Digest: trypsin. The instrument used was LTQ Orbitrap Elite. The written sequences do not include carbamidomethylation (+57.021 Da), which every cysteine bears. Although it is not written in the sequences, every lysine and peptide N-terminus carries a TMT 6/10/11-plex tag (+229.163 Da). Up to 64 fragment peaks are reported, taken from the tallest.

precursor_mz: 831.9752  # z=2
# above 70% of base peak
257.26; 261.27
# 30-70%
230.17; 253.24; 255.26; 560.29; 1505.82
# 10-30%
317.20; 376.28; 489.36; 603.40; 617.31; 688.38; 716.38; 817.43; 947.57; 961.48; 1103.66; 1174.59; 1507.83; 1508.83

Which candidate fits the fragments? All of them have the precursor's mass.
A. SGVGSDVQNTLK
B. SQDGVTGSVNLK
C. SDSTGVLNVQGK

B fits best.

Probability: 99%
Fragment annotation: 376.28 y1, 489.36 y2, 603.40 y3, 947.57 y7, 1103.66 y9, 317.20 b1, 560.29 b3, 617.31 b4, 716.38 b5, 817.43 b6, 961.48 b8, 1174.59 b10, 688.38 a5, 230.17 cleaved tag